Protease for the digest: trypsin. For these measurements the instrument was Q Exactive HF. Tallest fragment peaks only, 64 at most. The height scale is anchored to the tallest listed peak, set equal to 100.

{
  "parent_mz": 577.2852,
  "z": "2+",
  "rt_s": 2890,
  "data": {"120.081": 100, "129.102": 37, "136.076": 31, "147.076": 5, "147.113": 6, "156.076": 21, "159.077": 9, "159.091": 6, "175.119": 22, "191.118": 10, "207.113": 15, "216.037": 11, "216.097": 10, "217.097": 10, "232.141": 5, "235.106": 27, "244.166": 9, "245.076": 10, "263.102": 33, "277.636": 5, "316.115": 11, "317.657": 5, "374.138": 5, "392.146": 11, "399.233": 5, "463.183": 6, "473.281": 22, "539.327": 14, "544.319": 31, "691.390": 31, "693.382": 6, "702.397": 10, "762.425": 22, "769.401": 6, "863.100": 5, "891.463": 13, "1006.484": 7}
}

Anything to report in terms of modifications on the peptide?
No modification to report.

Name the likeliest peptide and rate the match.
FDEAFAGAGLR
Match probability: 99%

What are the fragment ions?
[(120.08, "immonium F"), (175.12, "y1"), (235.11, "a2"), (245.08, "int(DE)"), (263.10, "b2"), (316.12, "int(DEA)"), (374.14, "b3-H2O"), (392.15, "b3"), (399.23, "y4-NH3"), (463.18, "b4"), (473.28, "y5"), (544.32, "y6"), (691.39, "y7"), (762.43, "y8"), (891.46, "y9"), (1006.48, "y10")]

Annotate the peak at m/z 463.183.
m/z 463.183 is due to b4, that is, the first 4 residues (FDEA), charge 1+.